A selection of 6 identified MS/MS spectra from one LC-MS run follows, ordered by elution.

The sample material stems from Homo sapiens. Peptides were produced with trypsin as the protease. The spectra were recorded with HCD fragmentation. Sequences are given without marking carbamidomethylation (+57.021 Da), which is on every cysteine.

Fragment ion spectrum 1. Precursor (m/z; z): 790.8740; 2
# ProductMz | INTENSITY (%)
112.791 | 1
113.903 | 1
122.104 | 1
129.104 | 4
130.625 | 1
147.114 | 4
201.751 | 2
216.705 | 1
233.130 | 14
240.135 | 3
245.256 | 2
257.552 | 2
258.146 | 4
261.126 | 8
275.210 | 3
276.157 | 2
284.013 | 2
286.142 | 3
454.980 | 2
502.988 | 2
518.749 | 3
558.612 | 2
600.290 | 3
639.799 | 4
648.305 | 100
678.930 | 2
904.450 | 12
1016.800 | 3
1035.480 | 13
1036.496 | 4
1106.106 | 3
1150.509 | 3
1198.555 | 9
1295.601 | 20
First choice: N(+0.98)GIPYMNEEQEKK
Probability correct: 99%
Chemical formula: C67H105N17O25S; Calculated monoisotopic mass: 1579.7188 Da; Residues whose order the peaks leave open: N1-I3, N7-E11
Identified fragments: 147.11 (y1); 275.21 (y2); 904.45 (y7); 1035.48 (y8); 1198.56 (y9); 1295.60 (y10); 648.31 (y10²⁺); 286.14 (b3); 129.10 (y1-H2O); 258.15 (a3); 233.13 (internal-PY-CO); 261.13 (internal-PY)

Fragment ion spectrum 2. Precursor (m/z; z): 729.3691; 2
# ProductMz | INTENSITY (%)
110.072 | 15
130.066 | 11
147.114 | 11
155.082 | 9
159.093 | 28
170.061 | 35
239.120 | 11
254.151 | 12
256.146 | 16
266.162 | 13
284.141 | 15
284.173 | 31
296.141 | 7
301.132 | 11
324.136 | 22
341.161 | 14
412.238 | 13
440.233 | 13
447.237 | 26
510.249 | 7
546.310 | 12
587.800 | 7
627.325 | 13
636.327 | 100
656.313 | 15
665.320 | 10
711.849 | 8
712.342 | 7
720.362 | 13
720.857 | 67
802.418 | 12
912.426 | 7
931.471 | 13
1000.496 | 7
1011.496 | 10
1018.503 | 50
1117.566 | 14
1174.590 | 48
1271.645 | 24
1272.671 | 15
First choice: WPGVSEQQVYHK
Probability correct: 99%
Chemical formula: C67H96N18O19; Calculated monoisotopic mass: 1456.7099 Da; Residues whose order the peaks leave open: none
Identified fragments: 147.11 (y1); 284.17 (y2); 447.24 (y3); 546.31 (y4); 802.42 (y6); 931.47 (y7); 1018.50 (y8); 1117.57 (y9); 1174.59 (y10); 587.80 (y10²⁺); 1271.65 (y11); 636.33 (y11²⁺); 284.14 (b2); 341.16 (b3); 440.23 (b4); 656.31 (b6); 912.43 (b8); 1011.50 (b9); 266.16 (y2-H2O); 1000.50 (y8-H2O); 627.33 (y11-H2O²⁺); 256.15 (a2); 412.24 (a4); 720.36 (p-H2O²⁺); 720.86 (p-NH3²⁺); 155.08 (internal-PG); 254.15 (internal-PGV); 301.13 (internal-YH); 110.07 (immonium H); 159.09 (immonium W)

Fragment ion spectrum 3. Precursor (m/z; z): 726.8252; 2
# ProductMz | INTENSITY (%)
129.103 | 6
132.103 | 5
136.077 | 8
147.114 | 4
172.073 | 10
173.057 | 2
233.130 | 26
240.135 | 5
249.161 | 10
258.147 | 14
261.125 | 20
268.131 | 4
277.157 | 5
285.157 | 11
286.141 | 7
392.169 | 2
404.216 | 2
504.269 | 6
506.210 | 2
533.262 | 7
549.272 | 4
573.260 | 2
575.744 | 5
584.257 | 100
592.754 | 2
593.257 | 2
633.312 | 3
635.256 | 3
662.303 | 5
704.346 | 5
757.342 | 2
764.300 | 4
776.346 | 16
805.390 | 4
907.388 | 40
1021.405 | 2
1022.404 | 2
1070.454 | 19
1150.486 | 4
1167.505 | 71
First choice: N(+0.98)GIPYMNEEQEK
Probability correct: 99%
Chemical formula: C61H93N15O24S; Calculated monoisotopic mass: 1451.6239 Da; Residues whose order the peaks leave open: N1-G2, Q10-E11
Identified fragments: 147.11 (y1); 404.22 (y3); 533.26 (y4); 662.30 (y5); 776.35 (y6); 907.39 (y7); 1070.45 (y8); 1167.51 (y9); 584.26 (y9²⁺); 173.06 (b2); 286.14 (b3); 129.10 (y1-H2O); 1150.49 (y9-NH3); 575.74 (y9-NH3²⁺); 268.13 (b3-H2O); 258.15 (a3); 233.13 (internal-PY-CO); 261.13 (internal-PY); 392.17 (internal-PYM); 506.21 (internal-PYMN); 635.26 (internal-PYMNE); 764.30 (internal-PYMNEE); 136.08 (immonium Y)

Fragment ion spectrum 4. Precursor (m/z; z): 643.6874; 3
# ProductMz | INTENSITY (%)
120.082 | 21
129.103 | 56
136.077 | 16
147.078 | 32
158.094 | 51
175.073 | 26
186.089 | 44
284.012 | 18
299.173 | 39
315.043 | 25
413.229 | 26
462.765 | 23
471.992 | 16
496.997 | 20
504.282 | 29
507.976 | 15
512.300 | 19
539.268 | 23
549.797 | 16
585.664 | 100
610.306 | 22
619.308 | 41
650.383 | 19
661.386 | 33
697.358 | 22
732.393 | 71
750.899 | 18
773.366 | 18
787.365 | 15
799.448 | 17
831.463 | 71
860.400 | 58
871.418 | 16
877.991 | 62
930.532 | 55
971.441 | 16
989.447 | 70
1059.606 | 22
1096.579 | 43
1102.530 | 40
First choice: SSPDKDQIKVVIDEVTR
Probability correct: 99%
Chemical formula: C82H141N23O30; Calculated monoisotopic mass: 1928.0215 Da; Residues whose order the peaks leave open: P3-D6, Q7-I8, E14-R17
Identified fragments: 504.28 (y4); 619.31 (y5); 732.39 (y6); 831.46 (y7); 930.53 (y8); 650.38 (y11²⁺); 877.99 (y15²⁺); 585.66 (y15³⁺); 175.07 (b2); 871.42 (b8); 549.80 (b10²⁺); 158.09 (y1-NH3); 147.08 (a2); 697.36 (internal-PDKDQI)

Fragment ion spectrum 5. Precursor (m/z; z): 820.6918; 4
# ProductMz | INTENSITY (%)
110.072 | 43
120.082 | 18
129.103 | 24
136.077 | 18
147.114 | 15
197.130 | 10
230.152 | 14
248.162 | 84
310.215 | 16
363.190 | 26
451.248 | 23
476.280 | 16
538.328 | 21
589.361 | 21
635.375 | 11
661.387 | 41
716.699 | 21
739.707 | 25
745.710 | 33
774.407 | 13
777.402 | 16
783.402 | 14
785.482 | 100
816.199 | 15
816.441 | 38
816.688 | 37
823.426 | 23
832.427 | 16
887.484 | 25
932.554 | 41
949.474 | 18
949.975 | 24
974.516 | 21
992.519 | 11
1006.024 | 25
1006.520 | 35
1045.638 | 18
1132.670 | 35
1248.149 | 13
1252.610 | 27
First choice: FFRPLPESYDQFKQNIHSLFPVLIDTK
Probability correct: 99%
Chemical formula: C156H231N37O41; Calculated monoisotopic mass: 3278.7128 Da; Residues whose order the peaks leave open: F1-R3, P4-L5, P6-E7, Y9-D10, Q11-N15, P21-V22
Identified fragments: 147.11 (y1); 248.16 (y2); 363.19 (y3); 476.28 (y4); 589.36 (y5); 785.48 (y7); 932.55 (y8); 1045.64 (y9); 1132.67 (y10); 635.38 (y11²⁺); 451.25 (b3); 661.39 (b5); 887.48 (b7); 974.52 (b8); 1252.61 (b10); 949.47 (b15²⁺); 1006.02 (b16²⁺); 716.70 (b17³⁺); 745.71 (b18³⁺); 783.40 (b19³⁺); 1248.15 (b20²⁺); 832.43 (b20³⁺); 129.10 (y1-H2O); 230.15 (y2-H2O); 816.44 (p-NH3⁴⁺); 197.13 (internal-PV); 310.22 (internal-PVL); 538.33 (internal-PVLID); 110.07 (immonium H); 120.08 (immonium F); 136.08 (immonium Y); 816.69 (p-NH3⁴⁺+i); 949.98 (b15²⁺+i); 1006.52 (b16²⁺+i)

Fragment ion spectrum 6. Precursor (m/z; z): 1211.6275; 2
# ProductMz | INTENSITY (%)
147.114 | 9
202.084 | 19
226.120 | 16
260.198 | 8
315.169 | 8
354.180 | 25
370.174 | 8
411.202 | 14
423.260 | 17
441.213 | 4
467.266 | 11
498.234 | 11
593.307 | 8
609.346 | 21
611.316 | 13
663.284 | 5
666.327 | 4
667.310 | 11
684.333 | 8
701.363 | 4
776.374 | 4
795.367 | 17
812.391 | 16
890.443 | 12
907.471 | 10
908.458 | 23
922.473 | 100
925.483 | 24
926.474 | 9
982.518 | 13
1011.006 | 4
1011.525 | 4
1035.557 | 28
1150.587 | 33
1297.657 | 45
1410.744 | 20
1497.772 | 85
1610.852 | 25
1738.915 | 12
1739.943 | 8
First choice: SNLSGPQQISLFDLPSEWYLK
Probability correct: 99%
Chemical formula: C112H168N26O34; Calculated monoisotopic mass: 2421.2216 Da; Residues whose order the peaks leave open: S1-N2, S4-G5, P6-Q7, P15-E17
Identified fragments: 147.11 (y1); 260.20 (y2); 423.26 (y3); 609.35 (y4); 922.47 (y7); 1035.56 (y8); 1150.59 (y9); 1297.66 (y10); 1410.74 (y11); 1497.77 (y12); 1610.85 (y13); 1738.92 (y14); 982.52 (y16²⁺); 202.08 (b2); 315.17 (b3); 684.33 (b7); 812.39 (b8); 925.48 (b9); 441.21 (b5-H2O); 666.33 (b7-H2O); 667.31 (b7-NH3); 795.37 (b8-NH3); 907.47 (b9-H2O); 908.46 (b9-NH3); 226.12 (internal-PQ); 354.18 (internal-PQQ); 370.17 (internal-SGPQ); 411.20 (internal-GPQQ); 467.27 (internal-PQQI); 663.28 (internal-PSEWY)